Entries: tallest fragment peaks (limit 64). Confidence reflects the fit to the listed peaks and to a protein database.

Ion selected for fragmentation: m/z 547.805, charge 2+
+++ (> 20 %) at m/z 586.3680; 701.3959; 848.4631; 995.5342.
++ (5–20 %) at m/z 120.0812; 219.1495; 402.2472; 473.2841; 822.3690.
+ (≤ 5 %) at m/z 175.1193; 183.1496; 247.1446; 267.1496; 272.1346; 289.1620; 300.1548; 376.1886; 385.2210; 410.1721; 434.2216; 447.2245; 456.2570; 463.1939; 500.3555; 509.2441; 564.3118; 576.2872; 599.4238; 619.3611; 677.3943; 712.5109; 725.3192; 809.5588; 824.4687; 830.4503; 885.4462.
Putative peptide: VFFDIAIGGR (confidence 0.99)
Calculated mass: 1093.5920 Da | Backbone bonds with an ion: 8 of 9 | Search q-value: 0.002 | Order taken from the database: none
Fragment ions:
* 848.4631 = y8+
* 701.3959 = y7+
* 586.3680 = y6+
* 995.5342 = y9+
* 473.2841 = y5+
* 219.1495 = a2+
* 120.0812 = immonium F
* 402.2472 = y4+
* 247.1446 = b2+
* 410.1721 = internal-FFD
* 447.2245 = internal-FDIA
* 289.1620 = y3+
* 830.4503 = y8-H2O+
* 376.1886 = internal-FDI
* 272.1346 = y3-NH3+
* 456.2570 = y5-NH3+
* 385.2210 = y4-NH3+
* 175.1193 = y1+
* 509.2441 = b4+
* 300.1548 = internal-DIA

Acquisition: Species in the dataset: Homo sapiens and Toxoplasma gondii RH. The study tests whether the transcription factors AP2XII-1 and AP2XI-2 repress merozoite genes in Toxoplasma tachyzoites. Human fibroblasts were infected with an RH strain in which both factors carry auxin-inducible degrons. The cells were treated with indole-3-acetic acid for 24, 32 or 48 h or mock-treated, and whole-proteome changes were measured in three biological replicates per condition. Recorded for this sample: strain: RH AP2XII-1 mAID / AP2XI-2 mAID; material: infected human foreskin fibroblast cells; genotype: AP2XII-1 and AP2XI-2 conditional double knockdown (auxin-inducible degron); treatment: indole-3-acetic acid (AP2 depletion); time: 48 h; medium: DMEM with 10% fetal bovine serum. Proteolytic enzyme: trypsin. Note that the instrument was Q Exactive HF.